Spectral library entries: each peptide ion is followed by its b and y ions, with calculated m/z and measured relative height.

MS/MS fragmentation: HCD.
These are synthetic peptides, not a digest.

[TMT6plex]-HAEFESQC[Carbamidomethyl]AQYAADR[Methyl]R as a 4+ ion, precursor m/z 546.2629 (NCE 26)
(173.121) 13 "y2²⁺"
(175.119) 2 "y1"
(184.118) 2 "b1²⁺"
(219.637) 6 "b2²⁺"
(284.158) 48 "b3²⁺"
(345.236) 6 "y2"
(357.692) 30 "b4²⁺"
(367.229) 17 "b1"
(375.514) 2 "y9³⁺"
(383.204) 3 "y6²⁺"
(418.200) 3 "y10³⁺"
(422.214) 45 "b5²⁺"
(438.266) 12 "b2"
(447.211) 8 "y11³⁺"
(465.730) 15 "b6²⁺"
(482.752) 19 "y8²⁺"
(529.759) 5 "b7²⁺"
(531.300) 1 "y4"
(539.248) 11 "y13³⁺"
(562.767) 57 "y9²⁺"
(567.309) 39 "b3"
(609.774) 3 "b8²⁺"
(626.796) 28 "y10²⁺"
(670.312) 100 "y11²⁺"
(709.322) 1 "b10²⁺"
(714.377) 11 "b4"
(734.833) 38 "y12²⁺"
(790.854) 2 "b11²⁺"
(808.368) 32 "y13²⁺"
(843.420) 7 "b5"
(872.889) 3 "y14²⁺"
(919.404) 3 "b14²⁺"
(930.452) 2 "b6"

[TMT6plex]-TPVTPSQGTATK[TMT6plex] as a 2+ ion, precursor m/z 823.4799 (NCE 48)
(331.218) 100 "b1"
(376.276) 43 "y1"
(428.271) 6 "b2"
(477.323) 35 "y2"
(527.339) 26 "b3"
(548.361) 23 "y3"
(628.387) 14 "b4"
(649.408) 9 "y4"
(706.430) 21 "y5"
(834.488) 4 "y6"
(921.520) 7 "y7"
(1018.573) 13 "y8"
(1315.742) 2 "y11"

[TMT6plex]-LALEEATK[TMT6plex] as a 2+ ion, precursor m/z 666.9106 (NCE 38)
(343.254) 100 "b1"
(376.276) 51 "y1"
(414.291) 96 "b2"
(477.323) 42 "y2"
(527.375) 41 "b3"
(548.361) 49 "y3"
(656.418) 52 "b4"
(677.403) 43 "y4"
(785.461) 46 "b5"
(806.446) 40 "y5"
(856.498) 27 "b6"
(919.530) 28 "y6"
(957.545) 11 "b7"
(990.567) 44 "y7"

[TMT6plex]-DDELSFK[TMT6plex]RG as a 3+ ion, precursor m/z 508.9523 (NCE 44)
(232.140) 7 "y2"
(295.203) 3 "y3²⁺"
(345.197) 31 "b1"
(368.737) 4 "y4²⁺"
(412.253) 7 "y5²⁺"
(460.224) 100 "b2"
(468.795) 20 "y6²⁺"
(533.316) 25 "y7²⁺"
(589.267) 93 "b3"
(590.830) 19 "y8²⁺"
(647.358) 6 "b7²⁺"
(702.351) 22 "b4"
(789.383) 15 "b5"
(823.499) 4 "y5"
(936.451) 3 "b6"

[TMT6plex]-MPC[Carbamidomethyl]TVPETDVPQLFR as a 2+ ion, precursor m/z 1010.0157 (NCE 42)
(175.119) 35 "y1"
(322.187) 11 "y2"
(361.211) 84 "b1"
(435.271) 6 "y3"
(458.263) 8 "b2"
(618.294) 11 "b3"
(660.383) 35 "y5"
(719.342) 27 "b4"
(759.451) 100 "y6"
(818.410) 18 "b5"
(874.478) 4 "y7"
(975.526) 8 "y8"
(1044.506) 2 "b7"
(1104.568) 2 "y9"
(1201.621) 20 "y10"
(1260.580) 4 "b9"
(1300.690) 3 "y11"
(1401.737) 2 "y12"
(1658.821) 5 "y14"

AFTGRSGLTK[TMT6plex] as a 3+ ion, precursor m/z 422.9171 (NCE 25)
(219.113) 7 "b2"
(239.165) 3 "y2²⁺"
(376.276) 8 "y1"
(395.714) 1 "b8²⁺"
(474.295) 14 "y7²⁺"
(477.323) 7 "y2"
(524.819) 100 "y8²⁺"
(598.353) 9 "y9²⁺"
(790.421) 2 "b8"

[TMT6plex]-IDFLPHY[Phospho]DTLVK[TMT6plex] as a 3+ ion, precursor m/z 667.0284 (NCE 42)
(343.254) 12 "b1"
(376.276) 60 "y1"
(458.281) 81 "b2"
(475.344) 41 "y2"
(476.776) 15 "b6²⁺"
(588.428) 17 "y3"
(592.799) 13 "y7²⁺"
(598.291) 8 "b7²⁺"
(605.350) 98 "b3"
(641.326) 10 "y8²⁺"
(655.805) 15 "b8²⁺"
(689.476) 24 "y4"
(706.328) 2 "b9²⁺"
(718.434) 100 "b4"
(804.503) 18 "y5"
(815.486) 4 "b5"
(1047.532) 13 "y6"
(1184.591) 2 "y7"